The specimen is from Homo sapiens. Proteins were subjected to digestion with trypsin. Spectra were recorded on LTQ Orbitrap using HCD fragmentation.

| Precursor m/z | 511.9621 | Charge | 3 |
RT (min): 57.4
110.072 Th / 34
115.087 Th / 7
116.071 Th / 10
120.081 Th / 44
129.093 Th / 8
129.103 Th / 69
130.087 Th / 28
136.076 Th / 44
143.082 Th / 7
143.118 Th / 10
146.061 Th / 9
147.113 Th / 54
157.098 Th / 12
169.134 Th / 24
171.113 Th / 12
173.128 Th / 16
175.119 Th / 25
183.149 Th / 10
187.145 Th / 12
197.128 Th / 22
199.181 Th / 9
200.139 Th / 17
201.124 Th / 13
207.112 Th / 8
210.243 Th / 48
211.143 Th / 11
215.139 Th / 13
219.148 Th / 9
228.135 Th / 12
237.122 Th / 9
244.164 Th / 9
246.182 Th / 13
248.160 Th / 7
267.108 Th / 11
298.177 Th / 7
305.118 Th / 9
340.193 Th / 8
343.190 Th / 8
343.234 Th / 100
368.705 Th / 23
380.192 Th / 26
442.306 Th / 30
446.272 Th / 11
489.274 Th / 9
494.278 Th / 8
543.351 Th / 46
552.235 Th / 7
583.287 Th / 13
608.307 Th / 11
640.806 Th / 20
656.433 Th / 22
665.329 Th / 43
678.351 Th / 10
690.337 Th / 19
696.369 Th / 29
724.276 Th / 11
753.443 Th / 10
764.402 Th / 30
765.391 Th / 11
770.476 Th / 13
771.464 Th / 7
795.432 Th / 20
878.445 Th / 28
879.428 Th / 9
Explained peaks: 110.072 is imm H | 129.103 is y1-H2O | 130.087 is y1-NH3 | 147.113 is y1 | 157.098 is internal GV | 169.134 is internal VP-CO | 173.128 is internal TV-CO | 197.128 is internal VP | 200.139 is internal NL-CO | 201.124 is internal TV | 215.139 is a2 | 228.135 is internal NL | 246.182 is y2 | 267.108 is internal EH | 298.177 is internal TVP | 343.234 is y3 | 380.192 is b3 | 442.306 is y4 | 543.351 is y5 | 608.307 is b5 | 656.433 is y6 | 665.329 is b6 | 753.443 is y7-NH3 | 764.402 is b7 | 770.476 is y7 | 878.445 is b8
Top hit: LEHIDGVNLTVPVK [99%]
Mods: none
Chemical formula: C69H116N18O21
Theoretical neutral mass: 1532.8562 Da
Share of listed intensity explained: 57%
Backbone bonds with an ion: 10 of 13
Taxon: Homo sapiens